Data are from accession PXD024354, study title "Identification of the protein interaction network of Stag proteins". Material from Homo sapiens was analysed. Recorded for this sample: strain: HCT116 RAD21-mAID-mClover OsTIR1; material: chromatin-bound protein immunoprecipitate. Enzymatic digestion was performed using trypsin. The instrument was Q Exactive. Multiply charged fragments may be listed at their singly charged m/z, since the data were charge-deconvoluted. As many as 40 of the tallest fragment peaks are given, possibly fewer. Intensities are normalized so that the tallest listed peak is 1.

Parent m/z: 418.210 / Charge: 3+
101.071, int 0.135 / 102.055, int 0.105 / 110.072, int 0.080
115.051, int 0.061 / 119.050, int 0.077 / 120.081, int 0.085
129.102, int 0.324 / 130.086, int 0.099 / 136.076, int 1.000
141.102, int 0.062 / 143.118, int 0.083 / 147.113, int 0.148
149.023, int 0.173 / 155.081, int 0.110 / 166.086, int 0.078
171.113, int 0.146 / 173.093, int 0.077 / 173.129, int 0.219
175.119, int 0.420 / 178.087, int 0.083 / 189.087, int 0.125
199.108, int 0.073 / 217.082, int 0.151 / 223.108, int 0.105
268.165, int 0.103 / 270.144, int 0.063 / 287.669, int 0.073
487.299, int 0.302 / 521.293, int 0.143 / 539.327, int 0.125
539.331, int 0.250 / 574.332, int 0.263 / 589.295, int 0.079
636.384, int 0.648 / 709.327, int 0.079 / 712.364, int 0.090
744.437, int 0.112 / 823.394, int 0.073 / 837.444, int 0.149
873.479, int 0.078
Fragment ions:
imm. Y 136.076
y1 175.119
y4 487.299
y5 574.332
y7 744.437
imm. E 102.055
a2 223.108
y8 873.479
y5++ 287.669
Best hit: YSEEGLSPSKR 99%
PTMs: none; Formula: C53H85N15O20; Calculated monoisotopic mass: 1251.6095 Da; Matched intensity: 37%; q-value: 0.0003; Source protein: Bromodomain adjacent to zinc finger domain protein 2A (BAZ2A, Q9UIF9); Protein's organism: Homo sapiens; Residues the ladder does not order: Y1-E3, G5-L6, P8-K10